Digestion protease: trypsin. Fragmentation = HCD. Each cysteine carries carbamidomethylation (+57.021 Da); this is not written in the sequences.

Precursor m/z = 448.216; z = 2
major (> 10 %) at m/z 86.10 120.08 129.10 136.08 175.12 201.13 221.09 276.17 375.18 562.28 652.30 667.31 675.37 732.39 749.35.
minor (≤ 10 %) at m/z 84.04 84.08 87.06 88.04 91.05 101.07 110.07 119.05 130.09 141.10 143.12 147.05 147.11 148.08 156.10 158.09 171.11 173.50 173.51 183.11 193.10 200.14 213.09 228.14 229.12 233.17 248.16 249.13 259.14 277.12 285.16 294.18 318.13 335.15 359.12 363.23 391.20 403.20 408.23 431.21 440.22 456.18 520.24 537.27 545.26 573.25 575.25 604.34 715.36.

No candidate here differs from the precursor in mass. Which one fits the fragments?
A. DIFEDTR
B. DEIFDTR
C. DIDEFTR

(A)
Number of matched b and y ions: 6 for A, 3 for B and 4 for C.

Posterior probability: 0.98
Fragment matches:
y1	175.12
y2	276.17
y3	391.20
y4	520.24
y5	667.31
b2	229.12
y1-NH3	158.09
y2-NH3	259.14
a1	88.04
a2	201.13
internal FE-CO	249.13
internal FE	277.12
imm E-H2O	84.04
imm L/I	86.10
imm F	120.08